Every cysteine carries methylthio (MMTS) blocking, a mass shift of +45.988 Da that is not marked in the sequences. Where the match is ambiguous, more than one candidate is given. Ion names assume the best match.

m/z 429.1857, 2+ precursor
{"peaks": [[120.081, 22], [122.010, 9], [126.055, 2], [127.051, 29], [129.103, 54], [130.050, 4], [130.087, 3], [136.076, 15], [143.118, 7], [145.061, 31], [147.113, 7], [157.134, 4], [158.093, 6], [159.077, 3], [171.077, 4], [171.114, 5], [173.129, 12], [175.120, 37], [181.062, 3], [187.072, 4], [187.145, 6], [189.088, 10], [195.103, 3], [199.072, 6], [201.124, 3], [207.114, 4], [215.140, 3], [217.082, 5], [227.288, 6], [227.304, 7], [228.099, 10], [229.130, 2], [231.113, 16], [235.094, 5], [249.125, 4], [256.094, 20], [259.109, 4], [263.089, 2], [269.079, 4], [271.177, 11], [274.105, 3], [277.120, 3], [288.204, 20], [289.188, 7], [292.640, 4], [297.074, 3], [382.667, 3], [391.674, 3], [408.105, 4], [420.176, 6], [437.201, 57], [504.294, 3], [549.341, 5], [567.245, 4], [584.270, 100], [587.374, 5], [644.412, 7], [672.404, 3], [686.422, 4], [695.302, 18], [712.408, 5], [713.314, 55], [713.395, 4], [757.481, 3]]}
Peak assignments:
mz,ion
120.081,immonium F
127.051,b2-H2O
145.061,b2
158.093,y1-NH3
175.120,y1
189.088,SE-CO internal
199.072,SE-H2O internal
217.082,SE internal
235.094,CL-CO internal
249.125,EF-CO internal
256.094,b3-H2O
259.109,EF-H2O internal
263.089,CL internal
269.079,FC-CO internal
271.177,y2-NH3
274.105,b3
277.120,EF internal
288.204,y2
292.640,y4^2
297.074,FC internal
391.674,y6-H2O^2
437.201,y3
567.245,y4-NH3
584.270,y4
695.302,y5-H2O
713.314,y5
Rank 1: GSEFCLR (0.99)
Modifications: only the fixed ones | Molecular formula: C35H56N10O11S2 | Precursor error: -0.3 ppm | Observed mass: 856.357 Da

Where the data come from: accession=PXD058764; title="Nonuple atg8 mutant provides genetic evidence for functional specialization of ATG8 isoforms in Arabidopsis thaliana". The sample was obtained from Arabidopsis thaliana. Seedlings in ½ MS or nitrogen-free ½ MS overnight, 50 µM biotin 1 h; streptavidin pull-down, on-bead trypsin digestion; nanoLC C18 120 min gradient, Orbitrap Exploris 480 DDA with FAIMS (CV −45/−60/−75 V). Sample conditions: strain: Col-0; material: seedlings, 7-day-old; extract: streptavidin pull-down of biotinylated proteins, on-bead trypsin digest. Proteolytic enzyme: trypsin. Instrument: Orbitrap Exploris 480; fragmentation: HCD.